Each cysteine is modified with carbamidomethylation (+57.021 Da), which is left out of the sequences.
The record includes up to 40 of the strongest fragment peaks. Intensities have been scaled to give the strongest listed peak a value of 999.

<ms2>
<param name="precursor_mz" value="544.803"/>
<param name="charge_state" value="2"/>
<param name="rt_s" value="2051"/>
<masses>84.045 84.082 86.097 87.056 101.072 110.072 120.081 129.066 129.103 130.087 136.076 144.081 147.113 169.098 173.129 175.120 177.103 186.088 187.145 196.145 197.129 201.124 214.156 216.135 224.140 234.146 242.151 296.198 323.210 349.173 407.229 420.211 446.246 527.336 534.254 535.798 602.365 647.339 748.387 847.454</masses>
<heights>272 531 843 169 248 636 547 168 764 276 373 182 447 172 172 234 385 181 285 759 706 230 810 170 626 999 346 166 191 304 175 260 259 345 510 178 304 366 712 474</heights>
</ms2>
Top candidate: QLVTLNADSK
Probability: 0.99
Could also be: none
Formula: C46H81N13O17; Monoisotopic mass: 1087.5873 Da; Intensity explained: 64%; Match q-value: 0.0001; Measured neutral mass: 1087.591 Da
Peak identities: [(84.045, "imm. Q-NH3"), (84.082, "imm. K-NH3"), (86.097, "imm. L/I"), (87.056, "imm. N"), (101.072, "a1"), (129.103, "y1-H2O"), (130.087, "y1-NH3"), (147.113, "y1"), (173.129, "internal VT-CO"), (186.088, "internal NA"), (201.124, "internal VT"), (214.156, "a2"), (216.135, "y2-H2O"), (224.140, "b2-H2O"), (234.146, "y2"), (242.151, "b2"), (323.210, "b3-H2O"), (349.173, "y3"), (420.211, "y4"), (534.254, "y5"), (535.798, "precursor-H2O++"), (647.339, "y6"), (748.387, "y7"), (847.454, "y8")]

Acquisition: Species in the dataset: Candidatus Kuenenia stuttgartensis and Candidatus Brocadia sapporoensis. Recorded for this sample: material: enrichment culture biomass. Proteins were digested with trypsin. The measurements used Q Exactive as the mass spectrometer and HCD for fragmentation.